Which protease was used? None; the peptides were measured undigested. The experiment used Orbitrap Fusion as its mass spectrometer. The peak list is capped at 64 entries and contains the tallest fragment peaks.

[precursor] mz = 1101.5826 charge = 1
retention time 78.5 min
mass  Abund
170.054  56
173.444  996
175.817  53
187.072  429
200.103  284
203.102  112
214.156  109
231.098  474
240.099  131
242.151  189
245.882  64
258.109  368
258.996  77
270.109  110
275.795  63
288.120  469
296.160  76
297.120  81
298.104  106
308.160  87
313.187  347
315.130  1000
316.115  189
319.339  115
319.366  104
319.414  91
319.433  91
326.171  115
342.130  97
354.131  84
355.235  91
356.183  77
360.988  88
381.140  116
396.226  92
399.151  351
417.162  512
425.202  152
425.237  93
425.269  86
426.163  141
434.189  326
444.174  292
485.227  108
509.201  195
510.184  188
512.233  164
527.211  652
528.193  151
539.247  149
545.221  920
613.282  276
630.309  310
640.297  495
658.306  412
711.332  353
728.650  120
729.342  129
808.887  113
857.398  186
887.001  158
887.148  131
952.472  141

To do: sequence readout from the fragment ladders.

The precursor's neutral mass is 1100.575 Da, given m/z 1101.5826 and charge 1+.

b ions in order from the N-terminus, measured from a proton (1.007):
b2 231.098: +230.091 = tentatively E + T, or M + V, order unknown
b3 288.120: +57.022 = G
b4 417.162: +129.042 = E
b5 545.221: +128.059 = Q
b6 658.306: +113.085 = L/I
b7 729.342: +71.036 = A
b8 857.398: +128.056 = Q
Spacing between the final b ion and MH+ minus water: 226.17 = a mass that would fit L/I + L/I

Reading, N- to C-terminus: <gap 230.091>GEQLAQ<gap 226.17> (unresolved stretches are given as masses). I and L are not distinguished.

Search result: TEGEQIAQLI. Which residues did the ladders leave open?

- TE: calculated 230.090, observed 230.091
- LI: calculated 226.168, observed 226.17
Peptide mass: 1100.571 Da (calculated).

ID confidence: 99%
Annotated peaks: 203.102 -> a2, 231.098 -> b2, 288.120 -> b3, 297.120 -> internal GEQ-H2O, 298.104 -> internal EGE-H2O, 313.187 -> internal QIA, 315.130 -> internal GEQ, 316.115 -> internal EGE, 355.235 -> y3-H2O, 417.162 -> b4, 444.174 -> internal EGEQ, 527.211 -> b5-H2O, 528.193 -> b5-NH3, 545.221 -> b5, 630.309 -> a6, 640.297 -> b6-H2O, 658.306 -> b6, 711.332 -> b7-H2O, 729.342 -> b7, 857.398 -> b8, 952.472 -> b9-H2O